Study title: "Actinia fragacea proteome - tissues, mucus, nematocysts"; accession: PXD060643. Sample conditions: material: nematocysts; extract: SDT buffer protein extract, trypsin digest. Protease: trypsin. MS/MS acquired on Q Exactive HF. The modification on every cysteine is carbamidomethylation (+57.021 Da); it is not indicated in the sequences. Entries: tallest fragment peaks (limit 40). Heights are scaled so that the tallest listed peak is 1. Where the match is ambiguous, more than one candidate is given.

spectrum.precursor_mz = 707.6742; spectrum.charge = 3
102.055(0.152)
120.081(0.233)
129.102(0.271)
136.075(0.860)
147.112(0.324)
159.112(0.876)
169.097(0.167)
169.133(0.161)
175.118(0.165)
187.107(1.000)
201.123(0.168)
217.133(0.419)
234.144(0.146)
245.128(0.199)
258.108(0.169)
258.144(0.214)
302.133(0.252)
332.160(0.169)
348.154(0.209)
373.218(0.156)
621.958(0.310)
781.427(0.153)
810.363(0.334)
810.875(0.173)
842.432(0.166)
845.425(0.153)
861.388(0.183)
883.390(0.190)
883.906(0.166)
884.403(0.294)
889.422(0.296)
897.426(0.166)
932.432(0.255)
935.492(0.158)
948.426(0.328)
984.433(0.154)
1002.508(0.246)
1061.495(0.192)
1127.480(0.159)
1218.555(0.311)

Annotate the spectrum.
147.112 is y1 | 234.144 is y2 | 883.390 is y7 | 984.433 is y8 | 1218.555 is y10 | 883.906 is y15^2 | 932.432 is y16^2 | 621.958 is y16^3 | 187.107 is b2 | 258.144 is b3 | 129.102 is y1-H2O | 169.097 is b2-H2O | 159.112 is a2 | 201.123 is SI internal | 217.133 is PF-CO internal | 245.128 is PF internal | 332.160 is PFS internal | 120.081 is Imm-F | 136.075 is Imm-Y | 884.403 is y15^2 13C

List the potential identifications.
SVAPFSINSPHTGWQDYSK (0.99)